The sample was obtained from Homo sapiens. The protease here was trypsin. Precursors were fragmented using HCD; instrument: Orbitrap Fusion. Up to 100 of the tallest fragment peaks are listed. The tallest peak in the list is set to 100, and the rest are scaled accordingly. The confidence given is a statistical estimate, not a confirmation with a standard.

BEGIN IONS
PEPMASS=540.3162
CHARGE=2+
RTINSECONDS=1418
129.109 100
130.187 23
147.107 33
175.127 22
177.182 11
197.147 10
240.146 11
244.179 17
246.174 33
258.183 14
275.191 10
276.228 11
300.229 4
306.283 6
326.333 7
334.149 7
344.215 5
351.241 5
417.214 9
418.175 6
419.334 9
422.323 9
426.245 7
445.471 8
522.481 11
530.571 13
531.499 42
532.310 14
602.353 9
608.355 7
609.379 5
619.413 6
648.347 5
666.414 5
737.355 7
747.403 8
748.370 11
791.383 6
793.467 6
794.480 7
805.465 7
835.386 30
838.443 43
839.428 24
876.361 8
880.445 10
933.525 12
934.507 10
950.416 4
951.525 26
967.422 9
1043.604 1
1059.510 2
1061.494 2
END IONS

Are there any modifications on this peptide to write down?
No modifications to list.

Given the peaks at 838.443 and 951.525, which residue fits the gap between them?
Gap: 113.082 | Match: leucine or isoleucine (L/I) | Residue mass: 113.084

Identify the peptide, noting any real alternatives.
1. KLTEWFKK [0.99]

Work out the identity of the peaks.
mz,ion
608.355,y4
838.443,y6
951.525,y7
933.525,b7
258.183,y2-NH3
934.507,y7-NH3

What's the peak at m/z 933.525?
The ion observed at m/z 933.525 is b7. It represents the first 7 residues (KLTEWFK), charge 1+.

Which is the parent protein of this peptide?
Stalled ribosome sensor GCN1 (GCN1, Q92616), residues 424 to 431.

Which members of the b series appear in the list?
b7.